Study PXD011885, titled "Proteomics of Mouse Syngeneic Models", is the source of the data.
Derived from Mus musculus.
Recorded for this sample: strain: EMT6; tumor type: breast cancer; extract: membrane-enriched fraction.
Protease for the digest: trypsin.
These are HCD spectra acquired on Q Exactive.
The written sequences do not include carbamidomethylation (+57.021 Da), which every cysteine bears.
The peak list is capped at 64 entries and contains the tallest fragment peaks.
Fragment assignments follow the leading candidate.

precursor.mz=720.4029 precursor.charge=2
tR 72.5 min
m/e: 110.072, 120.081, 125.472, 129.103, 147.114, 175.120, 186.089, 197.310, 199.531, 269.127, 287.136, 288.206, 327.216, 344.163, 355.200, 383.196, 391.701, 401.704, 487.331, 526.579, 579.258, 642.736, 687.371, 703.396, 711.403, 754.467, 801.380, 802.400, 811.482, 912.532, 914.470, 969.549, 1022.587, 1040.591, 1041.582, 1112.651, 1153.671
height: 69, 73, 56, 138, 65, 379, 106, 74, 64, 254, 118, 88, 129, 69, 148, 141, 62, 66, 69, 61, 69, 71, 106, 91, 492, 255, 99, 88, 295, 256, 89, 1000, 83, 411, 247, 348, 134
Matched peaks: 175.120 (y1 +R), 288.206 (y2 +L), 754.467 (y6), 811.482 (y7 +G), 912.532 (y8 +T), 969.549 (y9 +G), 1040.591 (y10 +A), 1153.671 (y11 +L), 186.089 (b2 +QG), 287.136 (b3 +T), 1022.587 (y10-H2O), 269.127 (b3-H2O), 383.196 (b4-NH3), 711.403 (precursor-H2O++)
Peptide call: QGTLAGTGPQLQLR
Certainty: confident
PTMs: none
Elemental formula: C61H106N20O20
Theoretical neutral mass: 1438.7892 Da
Backbone bonds with an ion: 9 of 13
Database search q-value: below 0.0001
Protein's organism: Mus musculus
Observed mass: 1438.791 Da
Order taken from the database: Q1-G2, P9-Q12